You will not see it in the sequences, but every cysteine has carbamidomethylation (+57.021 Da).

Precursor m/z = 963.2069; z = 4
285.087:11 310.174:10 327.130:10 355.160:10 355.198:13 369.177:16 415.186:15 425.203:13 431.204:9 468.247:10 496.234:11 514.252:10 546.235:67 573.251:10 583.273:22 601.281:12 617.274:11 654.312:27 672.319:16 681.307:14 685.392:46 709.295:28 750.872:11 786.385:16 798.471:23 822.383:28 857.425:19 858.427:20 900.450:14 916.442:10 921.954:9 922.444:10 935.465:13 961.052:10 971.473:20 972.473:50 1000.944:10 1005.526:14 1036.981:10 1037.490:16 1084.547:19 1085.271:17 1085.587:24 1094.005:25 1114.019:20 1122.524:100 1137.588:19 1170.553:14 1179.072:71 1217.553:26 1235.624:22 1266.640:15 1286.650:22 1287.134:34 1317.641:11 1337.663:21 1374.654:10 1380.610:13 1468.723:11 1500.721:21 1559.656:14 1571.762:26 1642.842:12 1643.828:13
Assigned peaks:
310.174 → b3-H2O
355.198 → y3-H2O
425.203 → b4-H2O
431.204 → int. PFW
496.234 → b5-H2O
514.252 → b5
546.235 → int. PFWD
583.273 → b6-H2O
601.281 → b6
654.312 → b7-H2O
672.319 → b7
685.392 → y6
709.295 → int. PFWDY
750.872 → y13^2
786.385 → y14^2
798.471 → y7
822.383 → int. PFWDYI
857.425 → y16^2
916.442 → b9
921.954 → y17^2
972.473 → y18^2
1036.981 → y19^2
1037.490 → y19^2 isotope
1094.005 → y20^2
1114.019 → y21-NH3^2
1122.524 → y21^2
1137.588 → y10
1170.553 → y22-NH3^2
1179.072 → y22^2
1217.553 → b11
1235.624 → y23^2
1266.640 → y11
1337.663 → y12
1374.654 → y25^2
1380.610 → b12
1500.721 → y13
1571.762 → y14
What it could be:
* EVVDASAPFWDYIIGNETEAAAYAESHDLPSKEPK | confident
Molecular formula: C173H253N41O59
Theoretical neutral mass: 3848.8057 Da
Intensity explained: 69%
Backbone bonds with an ion: 21 of 34
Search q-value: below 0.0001
Order not shown by the fragments: E1-A5, P8-F9, S26-D28, P30-K35

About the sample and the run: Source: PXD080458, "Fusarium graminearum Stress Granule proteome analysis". The material is from Fusarium graminearum. The peptides come from proteins digested with trypsin. What were the spectra measured on? Q Exactive.